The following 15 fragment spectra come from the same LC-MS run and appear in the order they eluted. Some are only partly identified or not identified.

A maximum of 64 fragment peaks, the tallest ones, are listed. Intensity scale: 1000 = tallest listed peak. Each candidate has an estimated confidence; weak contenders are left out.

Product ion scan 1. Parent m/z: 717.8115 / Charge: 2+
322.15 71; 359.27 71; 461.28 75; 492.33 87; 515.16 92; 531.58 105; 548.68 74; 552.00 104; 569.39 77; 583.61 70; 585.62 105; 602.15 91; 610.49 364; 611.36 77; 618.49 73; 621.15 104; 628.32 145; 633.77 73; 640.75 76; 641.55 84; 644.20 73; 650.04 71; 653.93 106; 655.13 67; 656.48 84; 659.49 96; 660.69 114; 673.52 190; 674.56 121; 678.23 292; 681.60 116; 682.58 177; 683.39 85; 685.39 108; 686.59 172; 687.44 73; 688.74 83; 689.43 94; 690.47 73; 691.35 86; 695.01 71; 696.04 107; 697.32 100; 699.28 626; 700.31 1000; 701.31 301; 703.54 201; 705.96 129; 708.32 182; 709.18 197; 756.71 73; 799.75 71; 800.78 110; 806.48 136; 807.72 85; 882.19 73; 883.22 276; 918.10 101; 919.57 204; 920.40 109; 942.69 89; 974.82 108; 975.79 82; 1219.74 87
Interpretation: DVDGQLQDASDDR selected as M+1 (almost certain)
Modifications: none; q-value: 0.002; Neutral mass: 1433.608 Da (M+1 peak); Residues whose order the peaks leave open: D1-V2, D3-Q5, D8-A9, S10-R13
Explained peaks:
492.33 → y(4)+
678.23 → y(6)+
806.48 → y(7)+
919.57 → y(8)+
1219.74 → y(11)+
610.49 → y(11)++
515.16 → b(5)+
628.32 → b(6)+
359.27 → a(4)+
708.32 → p-H2O++
920.40 → y(8)+ isotope

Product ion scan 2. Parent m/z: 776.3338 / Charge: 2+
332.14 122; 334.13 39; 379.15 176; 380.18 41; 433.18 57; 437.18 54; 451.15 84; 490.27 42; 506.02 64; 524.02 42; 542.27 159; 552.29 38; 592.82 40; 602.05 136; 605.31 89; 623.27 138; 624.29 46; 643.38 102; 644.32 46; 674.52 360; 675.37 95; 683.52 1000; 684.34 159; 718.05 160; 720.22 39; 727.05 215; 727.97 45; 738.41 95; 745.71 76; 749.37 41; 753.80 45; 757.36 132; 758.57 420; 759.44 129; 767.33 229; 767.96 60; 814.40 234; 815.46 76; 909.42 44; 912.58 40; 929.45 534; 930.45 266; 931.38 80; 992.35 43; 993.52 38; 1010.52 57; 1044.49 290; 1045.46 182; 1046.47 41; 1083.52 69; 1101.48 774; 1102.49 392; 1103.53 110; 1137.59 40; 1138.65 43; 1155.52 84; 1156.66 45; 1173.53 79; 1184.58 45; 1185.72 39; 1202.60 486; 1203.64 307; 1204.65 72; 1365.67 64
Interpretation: VSYTGDN(+0.98)GNTYTMK (almost certain)
Modifications: deamidation on N7; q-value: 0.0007; Neutral mass: 1550.653 Da; Residues whose order the peaks leave open: T12-K14
Explained peaks:
379.15 → y(3)+
542.27 → y(4)+
643.38 → y(5)+
757.36 → y(6)+
814.40 → y(7)+
929.45 → y(8)+
1044.49 → y(9)+
1101.48 → y(10)+
1202.60 → y(11)+
602.05 → y(11)++
1365.67 → y(12)+
683.52 → y(12)++
727.05 → y(13)++
451.15 → b(4)+
623.27 → b(6)+
738.41 → b(7)+
909.42 → b(9)+
1010.52 → b(10)+
1173.53 → b(11)+
1083.52 → y(10)-H2O+
1184.58 → y(11)-H2O+
592.82 → y(11)-H2O++
674.52 → y(12)-H2O++
718.05 → y(13)-H2O++
332.14 → b(3)-H2O+
433.18 → b(4)-H2O+
490.27 → b(5)-H2O+
605.31 → b(6)-H2O+
720.22 → b(7)-H2O+
992.35 → b(10)-H2O+
1155.52 → b(11)-H2O+
380.18 → y(3)+ isotope
624.29 → b(6)+ isotope
644.32 → y(5)+ isotope
815.46 → y(7)+ isotope
930.45 → y(8)+ isotope
1045.46 → y(9)+ isotope
1102.49 → y(10)+ isotope
1156.66 → b(11)-H2O+ isotope
1185.72 → y(11)-H2O+ isotope
1203.64 → y(11)+ isotope

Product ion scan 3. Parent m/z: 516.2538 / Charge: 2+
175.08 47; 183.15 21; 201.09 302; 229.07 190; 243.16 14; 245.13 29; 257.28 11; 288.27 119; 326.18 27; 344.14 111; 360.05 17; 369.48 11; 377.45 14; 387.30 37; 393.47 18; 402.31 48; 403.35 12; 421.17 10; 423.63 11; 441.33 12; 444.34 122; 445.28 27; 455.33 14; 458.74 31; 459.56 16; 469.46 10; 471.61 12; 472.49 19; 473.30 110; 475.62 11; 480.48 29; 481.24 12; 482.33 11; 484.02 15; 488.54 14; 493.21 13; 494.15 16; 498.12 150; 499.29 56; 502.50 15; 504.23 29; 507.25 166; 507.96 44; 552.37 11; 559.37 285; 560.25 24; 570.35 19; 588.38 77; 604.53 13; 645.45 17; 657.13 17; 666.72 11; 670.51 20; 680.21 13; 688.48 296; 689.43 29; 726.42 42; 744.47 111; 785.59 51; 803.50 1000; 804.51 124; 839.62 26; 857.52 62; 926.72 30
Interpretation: DLDEN(+0.98)GVIR (almost certain)
Modifications: deamidation on N5; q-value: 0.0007; Neutral mass: 1030.493 Da; Residues whose order the peaks leave open: none
Explained peaks:
175.08 → y(1)+
288.27 → y(2)+
387.30 → y(3)+
444.34 → y(4)+
559.37 → y(5)+
688.48 → y(6)+
803.50 → y(7)+
402.31 → y(7)++
458.74 → y(8)++
229.07 → b(2)+
344.14 → b(3)+
473.30 → b(4)+
588.38 → b(5)+
744.47 → b(7)+
857.52 → b(8)+
670.51 → y(6)-H2O+
785.59 → y(7)-H2O+
326.18 → b(3)-H2O+
726.42 → b(7)-H2O+
839.62 → b(8)-H2O+
201.09 → a(2)+
507.25 → p-H2O++
689.43 → y(6)+ isotope
804.51 → y(7)+ isotope

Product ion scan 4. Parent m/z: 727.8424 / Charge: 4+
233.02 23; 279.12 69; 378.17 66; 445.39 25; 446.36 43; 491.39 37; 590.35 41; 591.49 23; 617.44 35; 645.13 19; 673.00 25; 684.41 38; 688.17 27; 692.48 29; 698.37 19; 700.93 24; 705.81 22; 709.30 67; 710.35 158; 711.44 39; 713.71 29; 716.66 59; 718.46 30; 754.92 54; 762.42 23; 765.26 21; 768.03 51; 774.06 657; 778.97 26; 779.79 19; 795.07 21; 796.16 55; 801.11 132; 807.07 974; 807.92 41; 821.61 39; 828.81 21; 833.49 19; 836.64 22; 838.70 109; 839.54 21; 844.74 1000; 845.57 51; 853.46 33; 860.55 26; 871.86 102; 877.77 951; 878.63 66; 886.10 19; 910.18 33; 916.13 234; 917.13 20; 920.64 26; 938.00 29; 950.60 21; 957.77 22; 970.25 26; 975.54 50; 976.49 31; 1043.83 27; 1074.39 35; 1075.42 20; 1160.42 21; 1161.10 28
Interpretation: YDVLVGN(+0.98)AHVTDKEYEVDENGNPTTK (more likely than not); YDVLVGNAHVTDKEYEVDEN(+0.98)GNPTTK (less likely)
Positional isomers that this scan does not fully resolve.
Neutral mass: 2907.340 Da
Explained peaks, assuming the first:
446.36 → y(4)+
617.44 → y(6)+
860.55 → y(8)+
975.54 → y(9)+
920.64 → y(16)++
774.06 → y(21)+++
807.07 → y(22)+++
844.74 → y(23)+++
877.77 → y(24)+++
916.13 → y(25)+++
279.12 → b(2)+
378.17 → b(3)+
491.39 → b(4)+
590.35 → b(5)+
762.42 → b(7)+
833.49 → b(8)+
853.46 → b(15)++
710.35 → y(19)-H2O+++
838.70 → y(23)-H2O+++
801.11 → y(22)-H2O+++ or y(22)-NH3+++
871.86 → y(24)-NH3+++ or y(24)-H2O+++
976.49 → y(9)+ isotope

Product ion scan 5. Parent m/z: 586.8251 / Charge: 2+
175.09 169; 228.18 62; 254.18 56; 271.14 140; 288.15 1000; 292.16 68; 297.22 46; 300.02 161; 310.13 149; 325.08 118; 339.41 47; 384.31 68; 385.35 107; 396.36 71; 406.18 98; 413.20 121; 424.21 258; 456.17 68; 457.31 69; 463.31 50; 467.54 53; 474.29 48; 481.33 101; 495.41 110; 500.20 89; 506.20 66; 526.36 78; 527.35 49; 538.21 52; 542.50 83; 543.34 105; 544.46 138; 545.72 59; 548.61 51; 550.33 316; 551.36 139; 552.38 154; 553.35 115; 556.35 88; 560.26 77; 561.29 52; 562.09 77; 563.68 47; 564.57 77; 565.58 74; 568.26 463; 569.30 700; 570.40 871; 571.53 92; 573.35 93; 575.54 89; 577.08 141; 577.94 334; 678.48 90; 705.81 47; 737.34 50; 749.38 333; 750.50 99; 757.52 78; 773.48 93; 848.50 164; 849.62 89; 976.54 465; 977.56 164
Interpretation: PVGAVAQFAAGGK (almost certain)
Modifications: none; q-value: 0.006; Neutral mass: 1171.636 Da; Peptide ends: one end was not made by the enzyme; Residues whose order the peaks leave open: P1-V2, F8-K13
Explained peaks:
550.33 → y(6)+
678.48 → y(7)+
749.38 → y(8)+
848.50 → y(9)+
976.54 → y(11)+
254.18 → b(3)+
325.08 → b(4)+
424.21 → b(5)+
495.41 → b(6)+
406.18 → b(5)-H2O+
297.22 → a(4)+
396.36 → a(5)+
577.94 → p-H2O++
551.36 → y(6)+ isotope
750.50 → y(8)+ isotope
849.62 → y(9)+ isotope
977.56 → y(11)+ isotope

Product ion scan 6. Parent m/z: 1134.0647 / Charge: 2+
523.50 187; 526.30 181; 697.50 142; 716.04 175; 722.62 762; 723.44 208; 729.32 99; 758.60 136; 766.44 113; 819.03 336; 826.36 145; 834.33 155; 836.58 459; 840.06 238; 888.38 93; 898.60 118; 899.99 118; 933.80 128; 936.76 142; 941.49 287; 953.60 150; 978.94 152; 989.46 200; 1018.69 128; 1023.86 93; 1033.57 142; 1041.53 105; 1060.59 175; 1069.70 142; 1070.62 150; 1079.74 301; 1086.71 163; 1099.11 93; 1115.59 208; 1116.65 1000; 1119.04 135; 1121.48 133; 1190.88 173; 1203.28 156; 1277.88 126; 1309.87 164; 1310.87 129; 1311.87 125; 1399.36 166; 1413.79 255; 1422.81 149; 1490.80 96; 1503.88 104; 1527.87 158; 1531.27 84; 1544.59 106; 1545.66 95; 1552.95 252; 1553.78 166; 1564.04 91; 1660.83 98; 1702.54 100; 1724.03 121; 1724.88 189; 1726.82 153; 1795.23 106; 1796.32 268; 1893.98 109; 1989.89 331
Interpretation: QTIEAGDELTEGSVNPHDLLK selected as M+1 (almost certain)
Modifications: none; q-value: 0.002; Neutral mass: 2266.115 Da (M+1 peak); Residues whose order the peaks leave open: T2-E4, D7-E8, T10-E11, G12-V14, P16-D18, L19-K21
Explained peaks:
722.62 → y(6)+
836.58 → y(7)+
1079.74 → y(10)+
1309.87 → y(12)+
1422.81 → y(13)+
834.33 → y(15)++
1724.03 → y(16)+
1795.23 → y(17)+
1069.70 → y(20)++
1893.98 → b(18)+
526.30 → b(5)-NH3+
697.50 → b(7)-H2O+
826.36 → b(8)-H2O+
1041.53 → b(10)-NH3+
1413.79 → b(14)-NH3+
1527.87 → b(15)-NH3+
723.44 → y(6)+ isotope
1310.87 → y(12)+ isotope

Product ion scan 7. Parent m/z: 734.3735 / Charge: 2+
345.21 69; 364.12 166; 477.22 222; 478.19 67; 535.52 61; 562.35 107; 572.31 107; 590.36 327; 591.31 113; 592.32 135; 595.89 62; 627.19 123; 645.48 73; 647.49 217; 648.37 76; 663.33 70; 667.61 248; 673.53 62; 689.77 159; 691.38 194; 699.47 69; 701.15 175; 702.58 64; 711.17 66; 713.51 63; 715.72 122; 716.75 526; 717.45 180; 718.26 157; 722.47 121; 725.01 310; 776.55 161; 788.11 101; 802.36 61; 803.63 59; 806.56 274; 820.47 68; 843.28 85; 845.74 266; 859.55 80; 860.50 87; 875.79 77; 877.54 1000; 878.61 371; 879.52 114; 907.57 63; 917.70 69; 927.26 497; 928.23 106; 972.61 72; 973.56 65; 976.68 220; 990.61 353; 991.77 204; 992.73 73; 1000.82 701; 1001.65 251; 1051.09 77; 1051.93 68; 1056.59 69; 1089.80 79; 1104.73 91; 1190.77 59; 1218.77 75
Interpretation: FTDLITEGLNESK selected as M+1 (almost certain)
Modifications: none; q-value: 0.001; Neutral mass: 1466.732 Da (M+1 peak); Residues whose order the peaks leave open: F1-T2, G8-N10, E11-K13
Explained peaks:
647.49 → y(6)+
776.55 → y(7)+
877.54 → y(8)+
990.61 → y(9)+
1218.77 → y(11)+
364.12 → b(3)+
691.38 → b(6)+
820.47 → b(7)+
1104.73 → b(10)+
345.21 → y(3)-H2O+
860.50 → y(8)-NH3+
673.53 → b(6)-H2O+
562.35 → a(5)+
477.22 → y(4)+ or b(4)+
572.31 → b(5)-H2O+ or y(5)-H2O+
590.36 → y(5)+ or b(5)+
859.55 → b(8)-H2O+ or y(8)-H2O+
725.01 → p-H2O++
648.37 → y(6)+ isotope
878.61 → y(8)+ isotope
991.77 → y(9)+ isotope

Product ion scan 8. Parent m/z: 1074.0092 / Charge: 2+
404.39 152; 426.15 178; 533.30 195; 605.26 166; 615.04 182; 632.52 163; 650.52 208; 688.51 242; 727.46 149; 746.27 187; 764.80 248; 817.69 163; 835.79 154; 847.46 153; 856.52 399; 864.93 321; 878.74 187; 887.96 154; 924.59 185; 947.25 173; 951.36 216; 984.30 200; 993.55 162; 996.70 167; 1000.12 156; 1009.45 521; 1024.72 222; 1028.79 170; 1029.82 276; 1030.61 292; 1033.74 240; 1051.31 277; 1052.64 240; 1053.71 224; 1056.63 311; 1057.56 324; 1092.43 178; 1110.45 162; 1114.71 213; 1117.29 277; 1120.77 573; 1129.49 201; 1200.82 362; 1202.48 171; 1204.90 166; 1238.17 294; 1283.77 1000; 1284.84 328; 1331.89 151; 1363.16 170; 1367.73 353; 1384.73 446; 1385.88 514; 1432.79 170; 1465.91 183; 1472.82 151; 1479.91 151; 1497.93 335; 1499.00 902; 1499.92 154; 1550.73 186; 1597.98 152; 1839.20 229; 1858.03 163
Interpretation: NN(+0.98)TGYVLTYSDTEGNIIGSK (about even); N(+0.98)NTGYVLTYSDTEGNIIGSK (less likely)
Positional isomers that this scan does not fully resolve.
Neutral mass: 2146.004 Da
Explained peaks, assuming the first:
404.39 → y(4)+
688.51 → y(7)+
817.69 → y(8)+
1033.74 → y(10)+
1120.77 → y(11)+
1283.77 → y(12)+
1384.73 → y(13)+
1497.93 → y(14)+
650.52 → b(6)+
1114.71 → b(10)+
1367.73 → y(13)-NH3+
1479.91 → y(14)-H2O+
533.30 → b(5)-H2O+
632.52 → b(6)-H2O+
847.46 → b(8)-NH3+
1009.45 → b(9)-H2O+
1284.84 → y(12)+ isotope

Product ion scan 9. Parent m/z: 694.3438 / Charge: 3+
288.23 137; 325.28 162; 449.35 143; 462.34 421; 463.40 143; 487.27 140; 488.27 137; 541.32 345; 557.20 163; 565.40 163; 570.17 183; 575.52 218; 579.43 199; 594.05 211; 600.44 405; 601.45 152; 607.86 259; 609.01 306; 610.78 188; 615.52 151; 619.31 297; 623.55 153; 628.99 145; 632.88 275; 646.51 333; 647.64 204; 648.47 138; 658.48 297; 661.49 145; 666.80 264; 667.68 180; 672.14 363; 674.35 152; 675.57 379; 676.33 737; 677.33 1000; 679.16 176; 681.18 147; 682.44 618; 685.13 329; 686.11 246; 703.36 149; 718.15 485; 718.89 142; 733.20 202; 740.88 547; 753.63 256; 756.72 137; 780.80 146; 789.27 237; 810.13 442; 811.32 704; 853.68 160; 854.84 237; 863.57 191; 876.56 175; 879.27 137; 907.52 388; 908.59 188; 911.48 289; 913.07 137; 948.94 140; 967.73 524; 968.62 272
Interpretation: IASTNISEDELNM(+15.99)AISDIK selected as M+1 (highly likely); IASTN(+0.98)ISEDELNM(+15.99)AISDIK (less likely)
Deamidation and a 13C precursor both add about 1 Da.
Modifications: oxidation on M13; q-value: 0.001; Neutral mass: 2080.010 Da (M+1 peak); Residues whose order the peaks leave open: I1-T4, S7-E8, D9-L11, N12-M13, D17-I18
Explained peaks, assuming the first:
462.34 → y(4)+
646.51 → y(6)+
907.52 → y(8)+
632.88 → y(11)++
740.88 → y(13)++
854.84 → y(15)++
487.27 → b(5)+
600.44 → b(6)+
718.15 → b(13)++
753.63 → b(14)++
810.13 → b(15)++
853.68 → b(16)++
967.73 → b(18)++
575.52 → y(5)+ or y(10)++
463.40 → y(4)+ isotope
601.45 → b(6)+ isotope
908.59 → y(8)+ isotope

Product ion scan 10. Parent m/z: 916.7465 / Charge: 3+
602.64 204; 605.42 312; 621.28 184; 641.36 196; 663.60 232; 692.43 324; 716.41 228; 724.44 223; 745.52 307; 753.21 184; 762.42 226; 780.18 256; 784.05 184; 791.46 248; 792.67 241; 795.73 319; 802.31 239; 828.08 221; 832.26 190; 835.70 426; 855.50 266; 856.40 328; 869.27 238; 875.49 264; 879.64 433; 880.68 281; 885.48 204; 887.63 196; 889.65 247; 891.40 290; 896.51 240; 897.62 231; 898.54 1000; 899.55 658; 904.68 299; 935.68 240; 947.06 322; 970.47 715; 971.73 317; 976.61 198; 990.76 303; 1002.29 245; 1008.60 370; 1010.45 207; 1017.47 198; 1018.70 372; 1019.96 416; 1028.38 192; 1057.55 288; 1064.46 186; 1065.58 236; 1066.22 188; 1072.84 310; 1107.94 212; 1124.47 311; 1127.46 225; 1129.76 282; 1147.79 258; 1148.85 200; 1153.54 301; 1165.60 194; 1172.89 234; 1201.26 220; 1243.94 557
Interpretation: VMREDNTEVEIMESIDYSDSDLR selected as M+2 (more likely than not)
Neutral mass: 2747.218 Da (M+2 peak)
Explained peaks:
605.42 → y(5)+
692.43 → y(6)+
855.50 → y(7)+
970.47 → y(8)+
745.52 → b(6)+
602.64 → b(10)++
724.44 → b(12)++
1028.38 → b(17)++
1172.89 → b(20)++
1065.58 → y(9)-H2O+
1057.55 → b(9)-NH3+

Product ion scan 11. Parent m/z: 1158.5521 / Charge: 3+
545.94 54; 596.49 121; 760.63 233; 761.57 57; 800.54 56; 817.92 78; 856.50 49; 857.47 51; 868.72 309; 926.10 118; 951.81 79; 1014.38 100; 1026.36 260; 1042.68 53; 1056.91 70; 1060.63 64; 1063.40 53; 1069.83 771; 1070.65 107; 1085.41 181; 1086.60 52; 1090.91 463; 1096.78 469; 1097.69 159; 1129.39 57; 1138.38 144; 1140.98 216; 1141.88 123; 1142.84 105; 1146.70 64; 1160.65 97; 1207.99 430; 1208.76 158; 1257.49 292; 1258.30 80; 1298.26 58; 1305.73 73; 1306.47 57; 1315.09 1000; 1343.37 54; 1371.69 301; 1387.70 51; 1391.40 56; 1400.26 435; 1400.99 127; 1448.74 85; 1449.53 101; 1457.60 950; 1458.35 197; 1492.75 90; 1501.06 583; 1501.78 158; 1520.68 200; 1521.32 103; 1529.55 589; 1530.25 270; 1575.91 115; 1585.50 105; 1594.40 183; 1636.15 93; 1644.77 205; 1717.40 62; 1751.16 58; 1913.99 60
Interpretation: SVTEGSNGIDVIYSSLDTDTN(+0.98)ITSTQTAVDGRR (about even); SVTEGSNGIDVIYSSLDTDTNITSTQ(+0.98)TAVDGRR (less likely)
Positional isomers that this scan does not fully resolve.
Neutral mass: 3472.634 Da
Explained peaks, assuming the first:
545.94 → y(10)++
596.49 → y(11)++
1520.68 → y(14)+
868.72 → y(16)++
1026.36 → y(19)++
1069.83 → y(20)++
1207.99 → y(22)++
1257.49 → y(23)++
1315.09 → y(24)++
1371.69 → y(25)++
1400.26 → y(26)++
1457.60 → y(27)++
1501.06 → y(28)++
1529.55 → y(29)++
1644.77 → y(31)++
1096.78 → y(31)+++
1085.41 → b(21)++
1400.99 → b(27)++
1391.40 → y(26)-H2O++
1492.75 → b(15)-NH3+

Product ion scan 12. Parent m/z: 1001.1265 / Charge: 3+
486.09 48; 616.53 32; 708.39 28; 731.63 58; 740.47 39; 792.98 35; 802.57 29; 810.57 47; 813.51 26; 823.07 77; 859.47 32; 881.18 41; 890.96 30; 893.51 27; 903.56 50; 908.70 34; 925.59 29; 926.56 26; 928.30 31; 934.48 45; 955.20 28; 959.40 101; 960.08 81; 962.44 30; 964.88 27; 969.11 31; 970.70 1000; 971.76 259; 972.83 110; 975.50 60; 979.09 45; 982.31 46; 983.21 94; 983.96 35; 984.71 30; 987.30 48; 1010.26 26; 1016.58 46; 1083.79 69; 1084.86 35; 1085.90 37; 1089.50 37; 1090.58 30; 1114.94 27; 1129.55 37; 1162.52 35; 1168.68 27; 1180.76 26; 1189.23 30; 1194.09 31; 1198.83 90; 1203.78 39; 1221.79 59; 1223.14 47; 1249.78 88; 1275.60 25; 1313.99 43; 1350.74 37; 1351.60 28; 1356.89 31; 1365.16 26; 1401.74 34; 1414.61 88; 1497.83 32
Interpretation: EAEDAKDAYDLEM(+15.99)FSADIPAADIQSIR selected as M+1 (highly likely)
Modifications: oxidation on M13; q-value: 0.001; Neutral mass: 3000.358 Da (M+1 peak); Residues whose order the peaks leave open: E1-L11, S15-A16, P19-A20, Q24-R27
Explained peaks:
616.53 → y(5)+
731.63 → y(6)+
802.57 → y(7)+
970.70 → y(9)+
1083.79 → y(10)+
1198.83 → y(11)+
1356.89 → y(13)+
1221.79 → b(11)+
1350.74 → b(12)+
1497.83 → b(13)+
823.07 → b(14)++
959.40 → b(17)++
1249.78 → b(23)++
1180.76 → y(11)-H2O+
813.51 → b(8)-NH3+
971.76 → y(9)+ isotope
1084.86 → y(10)+ isotope
1351.60 → b(12)+ isotope

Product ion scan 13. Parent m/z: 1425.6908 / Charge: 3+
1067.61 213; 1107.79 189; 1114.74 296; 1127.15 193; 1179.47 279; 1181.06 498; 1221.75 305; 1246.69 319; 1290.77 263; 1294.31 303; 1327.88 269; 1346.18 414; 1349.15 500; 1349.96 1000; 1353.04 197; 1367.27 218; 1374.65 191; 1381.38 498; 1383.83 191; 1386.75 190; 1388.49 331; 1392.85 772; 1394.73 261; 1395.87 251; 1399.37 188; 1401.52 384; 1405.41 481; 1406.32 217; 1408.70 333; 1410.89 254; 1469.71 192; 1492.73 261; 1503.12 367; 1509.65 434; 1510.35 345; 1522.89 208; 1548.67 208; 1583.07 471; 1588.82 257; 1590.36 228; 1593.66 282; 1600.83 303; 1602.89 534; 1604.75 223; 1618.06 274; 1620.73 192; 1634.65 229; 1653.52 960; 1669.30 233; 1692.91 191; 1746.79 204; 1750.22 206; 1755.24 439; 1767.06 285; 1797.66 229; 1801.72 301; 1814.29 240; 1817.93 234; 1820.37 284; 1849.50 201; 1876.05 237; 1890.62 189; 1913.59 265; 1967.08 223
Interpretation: ISSYGEEGFTGELDVTVEFTFTDN(+0.98)NELVIEYLATTNKK (about even); ISSYGEEGFTGELDVTVEFTFTDNN(+0.98)ELVIEYLATTNKK (less likely)
Positional isomers that this scan does not fully resolve.
Neutral mass: 4274.051 Da
Explained peaks, assuming the first:
1067.61 → y(9)+
1392.85 → y(12)+
1967.08 → y(17)+
1346.18 → y(23)++
1509.65 → y(26)++
1602.89 → y(28)++
1653.52 → y(29)++
1755.24 → y(31)++
1820.37 → y(32)++
1548.67 → b(28)++
1604.75 → b(29)++
1669.30 → b(30)++

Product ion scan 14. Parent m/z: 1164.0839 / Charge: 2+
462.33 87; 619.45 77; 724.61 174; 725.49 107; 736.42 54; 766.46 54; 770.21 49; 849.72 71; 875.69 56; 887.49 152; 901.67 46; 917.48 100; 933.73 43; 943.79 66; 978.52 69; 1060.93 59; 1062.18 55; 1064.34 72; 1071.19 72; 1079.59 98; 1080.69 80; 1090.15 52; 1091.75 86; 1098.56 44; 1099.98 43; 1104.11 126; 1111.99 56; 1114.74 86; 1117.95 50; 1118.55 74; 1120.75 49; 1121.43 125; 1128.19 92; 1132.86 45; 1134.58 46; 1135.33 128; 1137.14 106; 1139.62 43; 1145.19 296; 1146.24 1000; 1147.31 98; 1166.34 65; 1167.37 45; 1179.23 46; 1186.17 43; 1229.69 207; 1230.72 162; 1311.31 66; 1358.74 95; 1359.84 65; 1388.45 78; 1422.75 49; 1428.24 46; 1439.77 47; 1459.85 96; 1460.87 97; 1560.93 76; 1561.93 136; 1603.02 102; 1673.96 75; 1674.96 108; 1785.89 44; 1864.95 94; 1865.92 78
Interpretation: FTLQYLTTEDNLYYVSVTR selected as M+1 (almost certain)
Modifications: none; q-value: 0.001; Neutral mass: 2326.153 Da (M+1 peak); Residues whose order the peaks leave open: T2-Y5, N11-L12, Y14-V15, S16-R19
Explained peaks:
462.33 → y(4)+
724.61 → y(6)+
887.49 → y(7)+
1114.74 → y(9)+
1229.69 → y(10)+
1358.74 → y(11)+
1459.85 → y(12)+
1560.93 → y(13)+
1673.96 → y(14)+
1090.15 → y(18)++
766.46 → b(6)+
1439.77 → b(12)+
1603.02 → b(13)+
1864.95 → b(15)+
1079.59 → b(9)-H2O+
1422.75 → b(12)-NH3+
725.49 → y(6)+ isotope
1080.69 → b(9)-H2O+ isotope
1230.72 → y(10)+ isotope
1359.84 → y(11)+ isotope
1460.87 → y(12)+ isotope
1865.92 → b(15)+ isotope

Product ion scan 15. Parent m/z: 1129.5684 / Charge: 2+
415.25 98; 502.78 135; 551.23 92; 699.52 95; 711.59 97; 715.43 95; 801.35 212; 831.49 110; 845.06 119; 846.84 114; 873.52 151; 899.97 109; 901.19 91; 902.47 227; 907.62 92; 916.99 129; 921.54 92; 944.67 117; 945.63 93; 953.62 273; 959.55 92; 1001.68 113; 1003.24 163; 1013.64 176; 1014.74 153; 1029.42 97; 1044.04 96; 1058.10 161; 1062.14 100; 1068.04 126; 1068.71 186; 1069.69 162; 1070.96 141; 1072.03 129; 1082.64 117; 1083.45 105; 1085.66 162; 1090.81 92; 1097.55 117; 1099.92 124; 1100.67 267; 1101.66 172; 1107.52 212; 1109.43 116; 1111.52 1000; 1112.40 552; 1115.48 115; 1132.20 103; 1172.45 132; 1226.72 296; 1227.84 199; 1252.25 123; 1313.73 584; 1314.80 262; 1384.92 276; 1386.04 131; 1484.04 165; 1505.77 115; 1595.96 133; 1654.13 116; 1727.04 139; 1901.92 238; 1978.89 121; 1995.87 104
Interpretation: LFGEVVEVASSADANYTFIPK selected as M+1 (highly likely)
Modifications: none; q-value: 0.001; Neutral mass: 2257.122 Da (M+1 peak); Residues whose order the peaks leave open: L1-E7, S11-A12, A14-K21
Explained peaks:
953.62 → y(8)+
1068.71 → y(9)+
1226.72 → y(11)+
1313.73 → y(12)+
1384.92 → y(13)+
1484.04 → y(14)+
873.52 → b(8)+
944.67 → b(9)+
1013.64 → b(10)-H2O+
1100.67 → b(11)-H2O+
1101.66 → b(11)-H2O+ isotope
1227.84 → y(11)+ isotope
1314.80 → y(12)+ isotope
1386.04 → y(13)+ isotope

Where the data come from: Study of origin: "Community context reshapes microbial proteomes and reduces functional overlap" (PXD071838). Proteolysis: trypsin. MS2 fragmentation method: CID. Fragment m/z values are accurate only to about 0.5.